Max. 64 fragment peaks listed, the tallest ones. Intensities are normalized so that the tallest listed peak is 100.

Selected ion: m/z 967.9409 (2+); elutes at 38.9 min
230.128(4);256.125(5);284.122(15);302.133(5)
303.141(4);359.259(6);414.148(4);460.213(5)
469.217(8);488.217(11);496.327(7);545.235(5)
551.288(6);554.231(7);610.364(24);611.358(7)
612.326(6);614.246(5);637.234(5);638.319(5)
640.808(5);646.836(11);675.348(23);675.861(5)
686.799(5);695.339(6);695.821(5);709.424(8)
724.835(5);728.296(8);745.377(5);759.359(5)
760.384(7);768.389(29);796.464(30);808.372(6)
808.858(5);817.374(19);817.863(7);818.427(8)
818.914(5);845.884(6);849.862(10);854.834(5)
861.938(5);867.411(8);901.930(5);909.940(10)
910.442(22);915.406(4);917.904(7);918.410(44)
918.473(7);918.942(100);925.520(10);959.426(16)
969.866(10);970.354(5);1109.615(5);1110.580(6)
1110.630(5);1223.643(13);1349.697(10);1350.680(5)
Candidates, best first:
  DSVWGS(+79.97)GGGQQSVNHLVK: 99%
Elemental formula: C79H124N25O30P
Theoretical neutral mass: 1933.8684 Da
Precursor error: -0.6 ppm
Organism: Homo sapiens
Residues whose order the peaks leave open: S2-V3, G9-Q11, L16-K18
Fragment annotation:
| m/z | ion |
|---|---|
| 359.259 | y3+ |
| 496.327 | y4+ |
| 610.364 | y5+ |
| 709.424 | y6+ |
| 796.464 | y7+ |
| 1109.615 | y10+ |
| 1223.643 | y12+ |
| 612.326 | y12++ |
| 695.821 | y13++ |
| 817.374 | y15++ |
| 910.442 | y17++ |
| 302.133 | b3+ |
| 488.217 | b4+ |
| 545.235 | b5+ |
| 646.836 | y13-H3PO4++ |
| 1349.697 | y14-H3PO4+ |
| 675.348 | y14-H3PO4++ |
| 768.389 | y15-H3PO4++ |
| 808.372 | y15-H2O++ |
| 808.858 | y15-NH3++ |
| 901.930 | y17-NH3++ |
| 284.122 | b3-H2O+ |
| 614.246 | b6-H3PO4+ |
| 728.296 | b8-H3PO4+ |
| 845.884 | b17-H3PO4++ |
| 918.942 | precursor-H3PO4++ |
| 959.426 | precursor-NH3++ |

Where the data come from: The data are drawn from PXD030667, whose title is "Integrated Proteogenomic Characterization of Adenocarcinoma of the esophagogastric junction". The sample under study is from Homo sapiens. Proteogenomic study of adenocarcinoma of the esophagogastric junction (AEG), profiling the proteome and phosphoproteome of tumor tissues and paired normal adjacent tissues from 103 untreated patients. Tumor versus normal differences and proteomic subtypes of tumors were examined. The digesting enzyme was trypsin. Data acquired on autoflex.